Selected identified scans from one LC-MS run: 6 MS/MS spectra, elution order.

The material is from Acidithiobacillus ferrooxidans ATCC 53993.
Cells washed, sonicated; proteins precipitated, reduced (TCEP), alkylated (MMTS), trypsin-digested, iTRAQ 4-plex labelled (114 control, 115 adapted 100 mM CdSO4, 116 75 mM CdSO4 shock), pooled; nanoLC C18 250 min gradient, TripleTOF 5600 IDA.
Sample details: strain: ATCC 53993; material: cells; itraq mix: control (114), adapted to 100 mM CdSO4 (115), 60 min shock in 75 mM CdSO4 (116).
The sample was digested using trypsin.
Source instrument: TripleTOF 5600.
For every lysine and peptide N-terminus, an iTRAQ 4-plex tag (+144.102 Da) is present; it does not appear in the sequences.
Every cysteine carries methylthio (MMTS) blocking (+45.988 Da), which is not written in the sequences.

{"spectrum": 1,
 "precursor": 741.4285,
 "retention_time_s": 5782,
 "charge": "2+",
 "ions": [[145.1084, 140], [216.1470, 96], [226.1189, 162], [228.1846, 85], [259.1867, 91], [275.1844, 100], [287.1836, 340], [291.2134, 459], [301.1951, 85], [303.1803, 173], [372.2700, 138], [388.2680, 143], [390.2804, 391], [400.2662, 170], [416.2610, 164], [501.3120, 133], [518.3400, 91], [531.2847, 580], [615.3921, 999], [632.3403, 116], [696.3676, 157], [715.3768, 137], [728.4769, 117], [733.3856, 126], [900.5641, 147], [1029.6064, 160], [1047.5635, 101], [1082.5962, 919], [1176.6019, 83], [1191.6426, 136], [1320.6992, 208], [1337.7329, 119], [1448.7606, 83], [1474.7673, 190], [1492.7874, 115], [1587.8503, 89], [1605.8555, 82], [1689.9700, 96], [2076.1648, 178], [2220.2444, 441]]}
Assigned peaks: [(416.2610, "y4"), (1082.5962, "y11"), (216.1470, "b1 +A"), (287.1836, "b2 +A"), (400.2662, "b3 +I"), (1191.6426, "b12-NH3"), (259.1867, "a2"), (372.2700, "a3"), (145.1084, "cleaved tag")]
Candidate: AAIPNAGEVVAAVR [probable, 90%]

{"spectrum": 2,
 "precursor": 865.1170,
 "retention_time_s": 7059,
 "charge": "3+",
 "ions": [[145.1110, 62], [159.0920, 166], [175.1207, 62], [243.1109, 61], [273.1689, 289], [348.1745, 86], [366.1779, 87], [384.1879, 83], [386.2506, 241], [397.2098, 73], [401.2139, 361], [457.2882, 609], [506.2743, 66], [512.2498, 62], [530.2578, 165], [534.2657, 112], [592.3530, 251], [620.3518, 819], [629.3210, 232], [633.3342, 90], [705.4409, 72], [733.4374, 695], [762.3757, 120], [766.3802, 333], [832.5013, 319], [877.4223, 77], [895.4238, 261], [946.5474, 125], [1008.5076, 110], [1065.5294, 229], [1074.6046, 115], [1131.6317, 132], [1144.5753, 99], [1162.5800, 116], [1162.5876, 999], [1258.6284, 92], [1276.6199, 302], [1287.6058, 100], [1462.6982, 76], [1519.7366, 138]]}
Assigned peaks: [(175.1207, "y1 +R"), (401.2139, "y3 +PE"), (530.2578, "y4 +E"), (629.3210, "y5 +V"), (766.3802, "y6 +H"), (895.4238, "y7 +E"), (1008.5076, "y8 +I"), (1065.5294, "y9 +G"), (1162.5876, "y10 +P"), (1276.6199, "y11 +N"), (1462.6982, "y12 +W"), (1519.7366, "y13 +G"), (273.1689, "b1 +Q"), (386.2506, "b2 +I"), (457.2882, "b3 +A"), (620.3518, "b4 +Y"), (733.4374, "b5 +L"), (832.5013, "b6 +V"), (946.5474, "b7 +N"), (1074.6046, "b8 +Q"), (1131.6317, "b9 +G"), (384.1879, "y3-NH3"), (512.2498, "y4-H2O"), (877.4223, "y7-H2O"), (1144.5753, "y10-H2O"), (1258.6284, "y11-H2O"), (592.3530, "a4"), (705.4409, "a5"), (366.1779, "internal EHV"), (397.2098, "internal PGIE"), (534.2657, "internal PGIEH"), (633.3342, "internal PGIEHV"), (159.0920, "imm W")]
Candidate: QIAYLVNQGWNPGIEHVEPER [secure, 99%]

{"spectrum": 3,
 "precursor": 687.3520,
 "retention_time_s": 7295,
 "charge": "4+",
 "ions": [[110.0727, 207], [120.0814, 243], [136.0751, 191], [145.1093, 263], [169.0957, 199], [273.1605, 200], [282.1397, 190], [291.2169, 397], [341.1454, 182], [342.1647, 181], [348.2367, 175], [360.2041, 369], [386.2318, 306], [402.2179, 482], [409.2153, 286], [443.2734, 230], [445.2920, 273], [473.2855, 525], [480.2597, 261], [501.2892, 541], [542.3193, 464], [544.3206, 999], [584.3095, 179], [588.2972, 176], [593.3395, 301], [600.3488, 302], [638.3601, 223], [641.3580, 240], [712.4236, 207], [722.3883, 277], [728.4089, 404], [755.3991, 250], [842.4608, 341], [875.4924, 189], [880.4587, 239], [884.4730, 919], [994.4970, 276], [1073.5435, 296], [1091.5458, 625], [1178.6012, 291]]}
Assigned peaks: [(291.2169, "y1 +K"), (542.3193, "y3 +NH"), (712.4236, "y5 +AV"), (875.4924, "y6 +Y"), (402.2179, "b2 +EQ"), (501.2892, "b3 +V"), (600.3488, "b4 +V"), (728.4089, "b5 +Q"), (842.4608, "b6 +N"), (1073.5435, "y8-NH3"), (593.3395, "y9-H2O 2+"), (473.2855, "a3"), (110.0727, "imm H"), (136.0751, "imm Y"), (145.1093, "cleaved tag")]
Candidate: EQVVQNLVNM[+15.9949]EVLSQYAVNHK [probable, 90%]

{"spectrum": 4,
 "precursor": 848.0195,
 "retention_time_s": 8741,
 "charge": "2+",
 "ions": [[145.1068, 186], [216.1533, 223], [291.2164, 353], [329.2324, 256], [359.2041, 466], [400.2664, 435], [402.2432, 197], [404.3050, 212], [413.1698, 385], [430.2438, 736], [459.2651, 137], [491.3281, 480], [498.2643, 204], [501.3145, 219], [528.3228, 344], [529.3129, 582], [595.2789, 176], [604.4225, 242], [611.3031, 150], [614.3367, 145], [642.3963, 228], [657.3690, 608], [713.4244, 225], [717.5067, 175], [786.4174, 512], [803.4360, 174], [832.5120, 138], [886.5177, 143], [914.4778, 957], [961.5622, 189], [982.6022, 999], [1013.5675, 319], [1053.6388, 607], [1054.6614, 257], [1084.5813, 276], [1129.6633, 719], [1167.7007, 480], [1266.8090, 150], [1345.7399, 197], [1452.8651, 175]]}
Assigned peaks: [(982.6022, "y10"), (1053.6388, "y11 +A"), (359.2041, "b2 +VD"), (430.2438, "b3 +A"), (529.3129, "b4 +V"), (642.3963, "b5 +L"), (713.4244, "b6 +A"), (402.2432, "a3"), (501.3145, "a4")]
Candidate: VDAVLAPGALSAVLVR [probable, 90%]
Likely interfering peptide: AIAQEEQVALSEPAEDLLSLK, charge 3, m/z 848.12; its peaks: y1 291.2164, b2 329.2324, b3 400.2664, y3 491.3281, b4 528.3228, b5 657.3690, y7 961.5622, y9 1129.6633, y11 1345.7399

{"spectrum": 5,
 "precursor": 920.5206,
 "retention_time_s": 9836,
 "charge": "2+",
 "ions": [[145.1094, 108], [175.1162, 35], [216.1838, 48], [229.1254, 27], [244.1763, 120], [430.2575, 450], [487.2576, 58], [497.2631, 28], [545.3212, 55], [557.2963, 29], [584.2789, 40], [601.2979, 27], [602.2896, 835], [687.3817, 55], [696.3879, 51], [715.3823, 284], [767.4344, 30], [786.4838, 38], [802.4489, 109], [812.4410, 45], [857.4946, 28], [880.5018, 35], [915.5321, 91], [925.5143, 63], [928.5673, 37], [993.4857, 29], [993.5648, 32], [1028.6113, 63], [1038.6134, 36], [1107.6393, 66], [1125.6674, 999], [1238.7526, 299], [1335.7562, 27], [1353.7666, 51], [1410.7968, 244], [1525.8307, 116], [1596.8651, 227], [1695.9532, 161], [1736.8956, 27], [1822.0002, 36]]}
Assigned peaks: [(175.1162, "y1 +R"), (802.4489, "y8"), (915.5321, "y9 +L"), (1028.6113, "y10 +L"), (1125.6674, "y11 +P"), (1238.7526, "y12 +I"), (1353.7666, "y13 +D"), (1410.7968, "y14 +G"), (1525.8307, "y15 +D"), (1596.8651, "y16 +A"), (244.1763, "b1 +V"), (487.2576, "b4 +ADG"), (602.2896, "b5 +D"), (715.3823, "b6 +I"), (812.4410, "b7 +P"), (925.5143, "b8 +L"), (1038.6134, "b9 +L"), (229.1254, "y2-NH3"), (1107.6393, "y11-H2O"), (1335.7562, "y13-H2O"), (584.2789, "b5-H2O"), (216.1838, "a1"), (687.3817, "a6"), (145.1094, "cleaved tag")]
Candidate: VADGDIPLLSGLDALAR [secure, 99%]

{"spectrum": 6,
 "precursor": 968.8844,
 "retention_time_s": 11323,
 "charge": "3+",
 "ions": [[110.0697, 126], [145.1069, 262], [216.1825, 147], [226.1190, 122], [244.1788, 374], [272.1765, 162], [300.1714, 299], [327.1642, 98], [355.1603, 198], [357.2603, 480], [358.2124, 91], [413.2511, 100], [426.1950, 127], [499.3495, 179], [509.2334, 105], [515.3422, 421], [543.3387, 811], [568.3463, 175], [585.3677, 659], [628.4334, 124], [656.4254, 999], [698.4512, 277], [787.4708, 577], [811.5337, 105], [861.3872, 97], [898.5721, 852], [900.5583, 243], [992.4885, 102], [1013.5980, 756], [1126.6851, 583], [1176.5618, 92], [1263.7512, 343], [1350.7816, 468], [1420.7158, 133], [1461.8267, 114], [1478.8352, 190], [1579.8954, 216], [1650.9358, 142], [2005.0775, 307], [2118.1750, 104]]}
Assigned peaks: [(585.3677, "y5"), (698.4512, "y6 +L"), (811.5337, "y7 +I"), (898.5721, "y8 +S"), (1013.5980, "y9 +D"), (1126.6851, "y10 +I"), (1263.7512, "y11 +H"), (1350.7816, "y12 +S"), (1478.8352, "y13 +Q"), (1579.8954, "y14 +T"), (1650.9358, "y15 +A"), (2005.0775, "y19"), (2118.1750, "y20 +L"), (244.1788, "b1 +V"), (357.2603, "b2 +L"), (543.3387, "b3 +W"), (656.4254, "b4 +L"), (787.4708, "b5 +M"), (900.5583, "b6 +L"), (358.2124, "y3-NH3"), (568.3463, "y5-NH3"), (1461.8267, "y13-NH3"), (216.1825, "a1"), (515.3422, "a3"), (628.4334, "a4"), (226.1190, "internal PAG"), (272.1765, "internal LW-CO"), (300.1714, "internal LW"), (355.1603, "internal PAGE"), (110.0697, "imm H")]
Candidate: VLWLMLPAGEATQSHIDSILPLLSR [secure, 99%]